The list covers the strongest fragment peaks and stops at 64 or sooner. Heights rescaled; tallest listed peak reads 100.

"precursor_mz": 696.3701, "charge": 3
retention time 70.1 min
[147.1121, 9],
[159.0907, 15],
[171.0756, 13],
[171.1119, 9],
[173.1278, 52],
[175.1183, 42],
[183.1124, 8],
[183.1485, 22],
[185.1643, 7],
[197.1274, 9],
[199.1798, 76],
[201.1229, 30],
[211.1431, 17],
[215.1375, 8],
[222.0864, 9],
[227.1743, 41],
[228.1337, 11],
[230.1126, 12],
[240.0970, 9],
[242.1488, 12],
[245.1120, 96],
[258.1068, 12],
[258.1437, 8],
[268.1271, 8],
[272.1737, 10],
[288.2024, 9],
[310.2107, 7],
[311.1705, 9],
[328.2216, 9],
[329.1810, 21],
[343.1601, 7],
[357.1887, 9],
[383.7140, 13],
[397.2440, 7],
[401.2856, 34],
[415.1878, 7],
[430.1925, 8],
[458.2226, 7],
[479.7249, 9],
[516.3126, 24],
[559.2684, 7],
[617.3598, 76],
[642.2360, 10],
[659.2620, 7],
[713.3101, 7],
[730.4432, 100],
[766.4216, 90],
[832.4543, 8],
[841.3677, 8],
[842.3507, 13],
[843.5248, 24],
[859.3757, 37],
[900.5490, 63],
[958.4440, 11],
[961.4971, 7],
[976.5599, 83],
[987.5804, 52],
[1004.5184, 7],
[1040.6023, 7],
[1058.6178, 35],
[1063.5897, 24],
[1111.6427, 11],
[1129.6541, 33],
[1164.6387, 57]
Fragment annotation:
| m/z | ion |
|---|---|
| 175.1183 | y1 |
| 288.2024 | y2 |
| 401.2856 | y3 |
| 516.3126 | y4 |
| 617.3598 | y5 |
| 730.4432 | y6 |
| 843.5248 | y7 |
| 900.5490 | y8 |
| 987.5804 | y9 |
| 1058.6178 | y10 |
| 1129.6541 | y11 |
| 201.1229 | b2 |
| 329.1810 | b3 |
| 458.2226 | b4 |
| 559.2684 | b5 |
| 859.3757 | b8 |
| 958.4440 | b9 |
| 1040.6023 | y10-18 |
| 1111.6427 | y11-18 |
| 183.1124 | b2-18 |
| 311.1705 | b3-18 |
| 713.3101 | b7-17 |
| 841.3677 | b8-18 |
| 842.3507 | b8-17 |
| 173.1278 | a2 |
| 171.1119 | internal VA |
| 197.1274 | internal LT-18 |
| 215.1375 | internal LT |
| 230.1126 | internal AAS |
| 240.0970 | internal QE-18 |
| 242.1488 | internal LQ |
| 258.1068 | internal QE |
| 258.1437 | internal SGI |
| 343.1601 | internal NEV |
Interpretation: SLQETGNEVAASGILTDIIR
Est. probability: 99%
Formula: C88H151N25O33
Theoretical neutral mass: 2086.0906 Da
Explained intensity: 54%
Backbone bonds with an ion: 16 of 19
Organism: Phaeodactylum tricornutum
Observed mass: 2086.088 Da
Residues whose order the peaks leave open: S1-L2, G6-E8
Apparently also in the isolation window: LLTSPIPLFYAR, charge 2, m/z 695.91; its peaks: b2 227.1743, b3 328.2216, y6 766.4216, y8 976.5599, y9 1063.5897, y10 1164.6387

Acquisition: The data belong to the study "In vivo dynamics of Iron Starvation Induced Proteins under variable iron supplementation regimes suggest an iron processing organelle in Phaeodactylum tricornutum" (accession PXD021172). Source organism: Phaeodactylum tricornutum. The sample: material: cells. Digestion enzyme: trypsin. Recorded on Q Exactive Plus.